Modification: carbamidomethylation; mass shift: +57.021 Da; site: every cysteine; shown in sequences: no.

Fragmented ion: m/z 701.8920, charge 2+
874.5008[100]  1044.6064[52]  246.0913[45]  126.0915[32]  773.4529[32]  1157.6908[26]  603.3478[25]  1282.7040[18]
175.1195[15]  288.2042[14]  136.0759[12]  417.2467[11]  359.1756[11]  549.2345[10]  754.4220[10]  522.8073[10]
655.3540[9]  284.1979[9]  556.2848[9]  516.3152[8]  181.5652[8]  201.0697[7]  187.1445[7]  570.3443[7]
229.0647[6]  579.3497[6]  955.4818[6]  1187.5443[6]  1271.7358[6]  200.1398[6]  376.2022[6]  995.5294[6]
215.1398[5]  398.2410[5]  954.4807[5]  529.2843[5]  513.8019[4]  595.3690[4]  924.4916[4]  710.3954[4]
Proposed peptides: {"MNLK[Acetyl]TK[Acetyl]SVELR": 0.90}
Modifications: acetylation on K4 and acetylation on K6; Cleavages seen: 10 of 10; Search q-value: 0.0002; Protein: Pre-rRNA-processing protein PNO1 (PNO1, Q99216); Residues whose order the peaks leave open: none
Fragment annotation:
126.0915  imm(K(ac)-17)
175.1195  y1
229.0647  b2-17
246.0913  b2
284.1979  internal LK[Acetyl]
288.2042  y2
359.1756  b3
398.2410  internal NLK[Acetyl]
417.2467  y3
513.8019  y8-18^2
516.3152  y4
522.8073  y8^2
529.2843  b4
570.3443  y9-18^2
579.3497  y9^2
603.3478  y5
773.4529  y6
874.5008  y7
1044.6064  y8
1157.6908  y9
1271.7358  y10

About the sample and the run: Species of origin: Saccharomyces cerevisiae. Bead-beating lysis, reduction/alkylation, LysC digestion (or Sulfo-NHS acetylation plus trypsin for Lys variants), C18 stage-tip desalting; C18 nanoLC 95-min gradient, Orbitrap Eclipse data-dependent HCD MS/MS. Sample details: material: cells; medium: medium lacking leucine and uracil. The protease here was trypsin. Acquisition details: instrument Orbitrap Eclipse, fragmentation HCD.